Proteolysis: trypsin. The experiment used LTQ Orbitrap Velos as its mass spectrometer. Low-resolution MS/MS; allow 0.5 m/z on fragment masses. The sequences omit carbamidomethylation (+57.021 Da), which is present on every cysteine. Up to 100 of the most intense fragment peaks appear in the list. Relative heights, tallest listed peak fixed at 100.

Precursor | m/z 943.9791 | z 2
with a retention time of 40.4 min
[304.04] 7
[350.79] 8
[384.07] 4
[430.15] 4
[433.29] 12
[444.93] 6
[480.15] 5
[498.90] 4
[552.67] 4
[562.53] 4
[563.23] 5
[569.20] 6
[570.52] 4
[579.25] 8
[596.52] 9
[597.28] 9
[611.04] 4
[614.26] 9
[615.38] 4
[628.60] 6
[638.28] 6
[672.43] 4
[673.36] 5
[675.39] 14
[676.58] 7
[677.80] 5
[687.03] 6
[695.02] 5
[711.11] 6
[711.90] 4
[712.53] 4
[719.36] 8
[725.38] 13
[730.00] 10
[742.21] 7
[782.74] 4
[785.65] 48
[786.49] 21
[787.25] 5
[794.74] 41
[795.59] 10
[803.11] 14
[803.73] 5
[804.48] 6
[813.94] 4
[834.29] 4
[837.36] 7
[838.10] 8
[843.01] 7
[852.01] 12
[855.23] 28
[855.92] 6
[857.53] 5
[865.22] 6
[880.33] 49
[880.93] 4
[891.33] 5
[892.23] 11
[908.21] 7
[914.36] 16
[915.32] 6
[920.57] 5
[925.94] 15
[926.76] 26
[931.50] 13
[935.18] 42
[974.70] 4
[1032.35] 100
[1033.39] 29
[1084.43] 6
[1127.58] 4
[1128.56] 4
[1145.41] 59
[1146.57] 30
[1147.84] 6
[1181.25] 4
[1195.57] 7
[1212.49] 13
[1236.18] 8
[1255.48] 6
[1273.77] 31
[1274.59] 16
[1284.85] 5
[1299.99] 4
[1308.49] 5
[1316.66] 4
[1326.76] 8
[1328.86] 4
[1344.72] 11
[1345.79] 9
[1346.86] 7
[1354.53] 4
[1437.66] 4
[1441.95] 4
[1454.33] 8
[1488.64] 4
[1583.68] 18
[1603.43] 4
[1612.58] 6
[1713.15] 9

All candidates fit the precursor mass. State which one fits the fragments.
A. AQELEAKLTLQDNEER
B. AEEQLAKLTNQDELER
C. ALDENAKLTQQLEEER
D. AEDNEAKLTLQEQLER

ALDENAKLTQQLEEER, option C. Ion matches (b and y): 7 for A, 6 for B, 23 for C and 8 for D.

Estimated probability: 0.99
Explained peaks: [(304.04, "y2"), (433.29, "y3"), (614.26, "b6"), (615.38, "b6 13C"), (675.39, "y5"), (676.58, "y5 13C"), (725.38, "b7-NH3"), (730.00, "y12²⁺"), (742.21, "b7"), (785.65, "y13-H2O²⁺"), (794.74, "y13²⁺"), (803.11, "y6"), (837.36, "b8-H2O"), (852.01, "y14²⁺"), (855.23, "b8"), (914.36, "y7-NH3"), (915.32, "y7-NH3 13C"), (931.50, "y7"), (935.18, "precursor-H2O²⁺"), (1032.35, "y8"), (1033.39, "y8 13C"), (1084.43, "b10"), (1127.58, "y9-H2O"), (1145.41, "y9"), (1146.57, "y9 13C"), (1195.57, "b11-NH3"), (1212.49, "b11"), (1255.48, "y10-H2O"), (1273.77, "y10"), (1274.59, "y10 13C"), (1308.49, "b12-NH3"), (1344.72, "y11"), (1345.79, "y11 13C"), (1437.66, "b13-NH3"), (1583.68, "b14")]